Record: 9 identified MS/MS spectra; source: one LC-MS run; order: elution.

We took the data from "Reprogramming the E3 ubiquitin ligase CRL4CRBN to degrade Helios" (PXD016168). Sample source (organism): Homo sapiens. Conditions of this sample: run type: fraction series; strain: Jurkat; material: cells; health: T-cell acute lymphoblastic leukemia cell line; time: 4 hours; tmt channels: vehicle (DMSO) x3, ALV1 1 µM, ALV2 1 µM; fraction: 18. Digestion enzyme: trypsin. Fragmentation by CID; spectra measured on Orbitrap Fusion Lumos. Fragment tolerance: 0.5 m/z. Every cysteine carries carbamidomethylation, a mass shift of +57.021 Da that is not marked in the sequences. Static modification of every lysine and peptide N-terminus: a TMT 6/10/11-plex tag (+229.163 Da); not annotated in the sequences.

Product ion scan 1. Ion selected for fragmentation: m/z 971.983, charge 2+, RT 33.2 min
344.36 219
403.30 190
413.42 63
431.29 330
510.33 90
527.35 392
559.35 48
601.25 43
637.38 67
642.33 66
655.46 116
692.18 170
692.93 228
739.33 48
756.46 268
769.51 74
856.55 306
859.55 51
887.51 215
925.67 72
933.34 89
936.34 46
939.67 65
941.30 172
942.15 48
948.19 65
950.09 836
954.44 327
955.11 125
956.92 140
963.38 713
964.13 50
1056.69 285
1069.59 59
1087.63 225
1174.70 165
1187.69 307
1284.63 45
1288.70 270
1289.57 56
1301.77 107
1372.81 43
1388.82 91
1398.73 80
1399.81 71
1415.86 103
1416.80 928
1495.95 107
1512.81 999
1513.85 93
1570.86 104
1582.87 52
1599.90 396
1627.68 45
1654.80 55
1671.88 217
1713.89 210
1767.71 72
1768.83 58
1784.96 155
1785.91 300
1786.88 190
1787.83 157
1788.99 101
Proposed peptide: NSPNNMSLSNQPGTPR, 99%
Peaks accounted for:
* 1512.81 = y14
* 1416.80 = b11
* 963.38 = precursor-H2O++
* 1599.90 = y15
* 527.35 = y5
* 431.29 = b2
* 1187.69 = y11
* 856.55 = y8
* 1056.69 = y10
* 1288.70 = b10
* 756.46 = b5
* 1087.63 = b8
* 344.36 = b1
* 1671.88 = b14
* 887.51 = b6
* 403.30 = a2
* 1174.70 = b9
* 655.46 = y6
* 1301.77 = y12
* 1570.86 = b13
* 1415.86 = y13
* 1513.85 = b12
* 510.33 = b3-H2O or y5-NH3
* 769.51 = y7
* 637.38 = y6-H2O
* 642.33 = b4
* 1069.59 = b8-H2O
* 1289.57 = b10 isotope
* 1654.80 = b14-NH3
* 1582.87 = y15-NH3
* 859.55 = a6
* 739.33 = b5-NH3
* 1284.63 = y12-NH3

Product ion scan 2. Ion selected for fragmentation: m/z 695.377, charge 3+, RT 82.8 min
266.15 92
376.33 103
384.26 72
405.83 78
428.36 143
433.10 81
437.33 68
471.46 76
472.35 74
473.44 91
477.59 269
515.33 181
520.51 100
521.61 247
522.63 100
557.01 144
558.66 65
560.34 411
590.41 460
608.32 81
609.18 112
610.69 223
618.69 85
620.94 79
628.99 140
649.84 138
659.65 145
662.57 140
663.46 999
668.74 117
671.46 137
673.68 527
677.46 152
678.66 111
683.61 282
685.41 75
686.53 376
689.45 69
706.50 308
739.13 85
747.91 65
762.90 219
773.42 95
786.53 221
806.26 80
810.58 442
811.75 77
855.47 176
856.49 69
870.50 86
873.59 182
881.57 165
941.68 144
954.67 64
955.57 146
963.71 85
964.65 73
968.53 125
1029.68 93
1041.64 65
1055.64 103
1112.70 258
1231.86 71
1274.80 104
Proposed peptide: CSLPVSVGSSAHLSQGLR, 99%
Peaks accounted for:
* 673.68 = y6
* 590.41 = b3
* 810.58 = y7
* 560.34 = y5
* 706.50 = b12++
* 1112.70 = y11
* 786.53 = b5
* 762.90 = b13++
* 873.59 = b6
* 855.47 = b6-H2O
* 881.57 = y8
* 955.57 = b17++
* 557.01 = y11++
* 628.99 = b11-H2O++
* 649.84 = y13++
* 968.53 = y9
* 1274.80 = b11
* 1055.64 = y10
* 1029.68 = b8
* 473.44 = y4
* 870.50 = b15++
* 739.13 = y15-H2O++
* 405.83 = y7++
* 811.75 = y7 isotope
* 856.49 = b6-H2O isotope
* 689.45 = precursor-H2O+++
* 437.33 = b6++
* 747.91 = y15++
* 954.67 = b7-H2O

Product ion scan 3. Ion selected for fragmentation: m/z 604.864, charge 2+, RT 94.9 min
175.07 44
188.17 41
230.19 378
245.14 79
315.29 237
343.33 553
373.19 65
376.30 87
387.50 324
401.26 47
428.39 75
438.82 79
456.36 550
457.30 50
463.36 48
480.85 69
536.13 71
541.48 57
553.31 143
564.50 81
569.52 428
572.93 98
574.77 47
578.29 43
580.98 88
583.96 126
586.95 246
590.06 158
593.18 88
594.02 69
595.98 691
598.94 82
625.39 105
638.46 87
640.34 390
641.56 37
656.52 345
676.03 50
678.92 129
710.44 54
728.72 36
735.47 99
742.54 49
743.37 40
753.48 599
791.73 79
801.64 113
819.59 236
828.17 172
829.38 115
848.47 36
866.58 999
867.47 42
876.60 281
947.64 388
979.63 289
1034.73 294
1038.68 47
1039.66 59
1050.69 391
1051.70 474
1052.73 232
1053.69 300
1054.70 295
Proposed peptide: LLLSYGASR, 99%
Peaks accounted for:
* 866.58 = y8
* 595.98 = precursor-H2O++
* 753.48 = y7
* 343.33 = b1
* 456.36 = b2
* 569.52 = b3
* 640.34 = y6
* 947.64 = b7
* 656.52 = b4
* 1034.73 = b8
* 876.60 = b6
* 315.29 = a1
* 819.59 = b5
* 553.31 = y5
* 801.64 = b5-H2O
* 735.47 = y7-H2O
* 638.46 = b4-H2O
* 245.14 = y2-NH3
* 428.39 = a2
* 373.19 = y4-NH3
* 541.48 = a3
* 457.30 = b2 isotope
* 175.07 = y1
* 867.47 = y8 isotope
* 848.47 = y8-H2O

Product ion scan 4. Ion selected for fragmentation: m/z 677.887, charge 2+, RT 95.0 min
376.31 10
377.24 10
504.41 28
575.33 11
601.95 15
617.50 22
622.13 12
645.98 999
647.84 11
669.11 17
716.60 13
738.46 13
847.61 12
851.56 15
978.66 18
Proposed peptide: M(+15.99)MMVLGAK, 85%
Peaks accounted for:
* 504.41 = y3
* 617.50 = y4
* 851.56 = b5
* 738.46 = b4
* 377.24 = b1
* 376.31 = y1

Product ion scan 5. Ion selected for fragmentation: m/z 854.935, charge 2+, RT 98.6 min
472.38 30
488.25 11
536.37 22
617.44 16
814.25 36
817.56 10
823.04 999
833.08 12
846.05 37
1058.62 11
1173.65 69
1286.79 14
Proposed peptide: EEELSLQDITM(+15.99)R, 90%
Peaks accounted for:
* 1173.65 = b8
* 846.05 = precursor-H2O++
* 536.37 = y4
* 617.44 = b3
* 1286.79 = b9
* 1058.62 = b7
* 488.25 = b2
* 817.56 = b5

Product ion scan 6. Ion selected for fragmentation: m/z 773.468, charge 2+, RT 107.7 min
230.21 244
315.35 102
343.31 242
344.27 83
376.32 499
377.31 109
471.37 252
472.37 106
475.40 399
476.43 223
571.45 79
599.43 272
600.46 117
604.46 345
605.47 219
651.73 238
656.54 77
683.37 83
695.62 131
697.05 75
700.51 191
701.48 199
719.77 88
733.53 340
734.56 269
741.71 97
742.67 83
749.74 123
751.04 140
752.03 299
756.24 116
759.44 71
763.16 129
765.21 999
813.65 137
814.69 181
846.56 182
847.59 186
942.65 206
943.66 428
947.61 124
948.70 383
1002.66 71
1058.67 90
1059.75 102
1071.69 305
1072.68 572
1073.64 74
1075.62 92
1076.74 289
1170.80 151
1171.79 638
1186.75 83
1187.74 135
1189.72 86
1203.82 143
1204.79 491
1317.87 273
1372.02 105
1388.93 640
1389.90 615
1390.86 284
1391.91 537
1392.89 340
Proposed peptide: LQQTLEEVK, 99%
Peaks accounted for:
* 376.32 = y1
* 475.40 = y2
* 604.46 = y3
* 733.53 = y4
* 1071.69 = b7
* 599.43 = b3
* 471.37 = b2
* 343.31 = b1
* 942.65 = b6
* 700.51 = b4
* 846.56 = y5
* 1170.80 = b8
* 1203.82 = y8
* 813.65 = b5
* 947.61 = y6
* 600.46 = b3 isotope
* 377.31 = y1 isotope
* 472.37 = b2 isotope
* 315.35 = a1
* 1075.62 = y7
* 1058.67 = y7-NH3
* 683.37 = b4-NH3
* 1186.75 = y8-NH3
* 571.45 = a3

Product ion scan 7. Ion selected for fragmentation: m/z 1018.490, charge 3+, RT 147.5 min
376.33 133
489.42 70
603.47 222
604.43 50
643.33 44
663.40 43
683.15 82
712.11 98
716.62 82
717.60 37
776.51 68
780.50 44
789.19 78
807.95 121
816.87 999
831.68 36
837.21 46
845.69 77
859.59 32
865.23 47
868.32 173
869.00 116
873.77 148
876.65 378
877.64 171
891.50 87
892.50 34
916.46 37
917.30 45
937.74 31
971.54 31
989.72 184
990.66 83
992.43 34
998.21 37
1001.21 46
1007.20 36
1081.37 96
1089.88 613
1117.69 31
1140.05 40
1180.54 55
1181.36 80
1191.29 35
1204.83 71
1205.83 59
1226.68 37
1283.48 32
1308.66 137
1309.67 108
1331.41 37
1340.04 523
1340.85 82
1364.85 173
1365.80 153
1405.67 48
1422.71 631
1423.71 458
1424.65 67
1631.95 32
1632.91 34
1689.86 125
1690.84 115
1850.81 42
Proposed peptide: TCGDIDECQNPGICSQICINLK, 99%
Peaks accounted for:
* 816.87 = y12++
* 1422.71 = b10
* 1089.88 = b17++
* 1340.04 = b21++
* 1423.71 = b10 isotope
* 876.65 = y5
* 603.47 = y3
* 989.72 = y6
* 1364.85 = y9
* 877.64 = y5 isotope
* 1365.80 = y9 isotope
* 873.77 = y13++
* 1308.66 = b9
* 376.33 = y1
* 1689.86 = b13
* 1690.84 = b13 isotope
* 1309.67 = b9 isotope
* 712.11 = b10++
* 891.50 = b6
* 990.66 = y6 isotope
* 683.15 = y9++
* 716.62 = y4
* 789.19 = b12++
* 845.69 = b13++
* 1204.83 = y8
* 489.42 = y2
* 776.51 = b5
* 1205.83 = y8 isotope
* 1180.54 = b8
* 604.43 = y3 isotope
* 1405.67 = b10-NH3
* 663.40 = b4
* 717.60 = y4 isotope
* 916.46 = b14-H2O++
* 1632.91 = y12 isotope
* 892.50 = b6 isotope
* 1631.95 = y12
* 859.59 = y5-NH3
* 1117.69 = y7
* 937.74 = y14++

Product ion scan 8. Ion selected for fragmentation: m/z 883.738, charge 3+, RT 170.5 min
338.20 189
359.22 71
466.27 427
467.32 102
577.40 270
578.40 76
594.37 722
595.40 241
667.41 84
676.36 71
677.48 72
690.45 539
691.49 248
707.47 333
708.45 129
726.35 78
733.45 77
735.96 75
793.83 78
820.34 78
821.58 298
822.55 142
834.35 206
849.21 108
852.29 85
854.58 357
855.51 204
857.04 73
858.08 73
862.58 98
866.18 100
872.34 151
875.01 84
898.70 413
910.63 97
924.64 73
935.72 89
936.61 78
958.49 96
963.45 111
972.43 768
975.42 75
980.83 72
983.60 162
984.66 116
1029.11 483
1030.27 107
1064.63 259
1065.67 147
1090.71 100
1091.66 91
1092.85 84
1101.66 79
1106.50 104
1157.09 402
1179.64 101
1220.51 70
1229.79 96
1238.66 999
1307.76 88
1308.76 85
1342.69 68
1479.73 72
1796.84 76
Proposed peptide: EFAIMNEDQDDEEFLQQYR, 99%
Peaks accounted for:
* 594.37 = y4
* 690.45 = b4
* 466.27 = y3
* 898.70 = b13++
* 854.58 = y6
* 707.47 = y5
* 821.58 = b5
* 577.40 = b3
* 1064.63 = b7
* 691.49 = b4 isotope
* 595.40 = y4 isotope
* 834.35 = b12++
* 855.51 = y6 isotope
* 338.20 = y2
* 983.60 = y7
* 1065.67 = b7 isotope
* 822.55 = b5 isotope
* 708.45 = y5 isotope
* 984.66 = y7 isotope
* 467.32 = y3 isotope
* 1179.64 = b8
* 1307.76 = b9
* 1308.76 = b9 isotope
* 793.83 = y12++
* 578.40 = b3 isotope
* 735.96 = y11++
* 980.83 = y15++
* 359.22 = b1
* 1342.69 = y10

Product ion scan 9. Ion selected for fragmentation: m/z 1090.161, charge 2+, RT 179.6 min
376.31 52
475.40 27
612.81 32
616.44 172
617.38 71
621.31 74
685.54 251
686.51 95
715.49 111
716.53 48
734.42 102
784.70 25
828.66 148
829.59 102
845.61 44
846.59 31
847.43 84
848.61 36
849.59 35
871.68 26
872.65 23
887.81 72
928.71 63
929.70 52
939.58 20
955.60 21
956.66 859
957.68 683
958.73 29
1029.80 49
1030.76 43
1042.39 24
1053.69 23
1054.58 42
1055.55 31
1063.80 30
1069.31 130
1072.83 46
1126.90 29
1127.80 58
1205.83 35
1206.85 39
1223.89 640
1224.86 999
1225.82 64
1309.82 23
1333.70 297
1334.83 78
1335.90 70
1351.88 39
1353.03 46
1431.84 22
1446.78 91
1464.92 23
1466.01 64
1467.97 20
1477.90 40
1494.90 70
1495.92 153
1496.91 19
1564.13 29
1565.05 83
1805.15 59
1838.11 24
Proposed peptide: LTGDVLQPPGTSVPIVK, 99%
Peaks accounted for:
* 956.66 = b7
* 1223.89 = y10
* 685.54 = y4
* 616.44 = b4
* 828.66 = b6
* 715.49 = b5
* 829.59 = b6 isotope
* 686.51 = y4 isotope
* 617.38 = b4 isotope
* 1494.90 = b13
* 928.71 = a7
* 376.31 = y1
* 1029.80 = y8
* 716.53 = b5 isotope
* 1477.90 = b13-NH3
* 1206.85 = y10-NH3
* 1351.88 = y11
* 1205.83 = y10-H2O
* 1564.13 = y13
* 1126.90 = y9
* 475.40 = y2
* 871.68 = y6
* 784.70 = y5
* 1053.69 = b8
* 1464.92 = y12
* 955.60 = y7-NH3
* 939.58 = b7-NH3